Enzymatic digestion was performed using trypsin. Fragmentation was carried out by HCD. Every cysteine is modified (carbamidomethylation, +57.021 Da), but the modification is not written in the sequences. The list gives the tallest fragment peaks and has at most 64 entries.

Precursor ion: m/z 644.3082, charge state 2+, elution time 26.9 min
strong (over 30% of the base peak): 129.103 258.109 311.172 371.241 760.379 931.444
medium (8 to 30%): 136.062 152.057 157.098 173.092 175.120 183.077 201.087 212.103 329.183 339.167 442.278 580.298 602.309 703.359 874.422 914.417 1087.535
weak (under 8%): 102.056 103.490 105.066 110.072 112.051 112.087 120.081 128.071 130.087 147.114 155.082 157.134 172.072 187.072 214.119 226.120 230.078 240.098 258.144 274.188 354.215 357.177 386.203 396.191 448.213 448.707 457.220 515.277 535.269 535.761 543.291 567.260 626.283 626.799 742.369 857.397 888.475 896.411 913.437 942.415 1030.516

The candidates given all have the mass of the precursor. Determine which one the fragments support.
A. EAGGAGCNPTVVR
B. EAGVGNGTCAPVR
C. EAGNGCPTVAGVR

Answer: B (EAGVGNGTCAPVR). Matching the b and y ions to the spectrum gives 6 for A, 14 for B and 6 for C.

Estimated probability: 99%
Peak labels: {"175.120": "y1", "274.188": "y2", "371.241": "y3", "442.278": "y4", "602.309": "y5", "703.359": "y6", "760.379": "y7", "874.422": "y8", "931.444": "y9", "1030.516": "y10", "1087.535": "y11", "201.087": "b2", "258.109": "b3", "357.177": "b4", "354.215": "y3-NH3", "742.369": "y7-H2O", "857.397": "y8-NH3", "913.437": "y9-H2O", "914.417": "y9-NH3", "457.220": "y9-H2O²⁺", "535.269": "y11-H2O²⁺", "535.761": "y11-NH3²⁺", "183.077": "b2-H2O", "240.098": "b3-H2O", "339.167": "b4-H2O", "396.191": "b5-H2O", "102.056": "a1", "173.092": "a2", "329.183": "a4", "129.103": "GV-CO internal", "157.098": "GV internal", "172.072": "GN internal", "214.119": "GVG internal", "112.087": "imm. R-NH3"}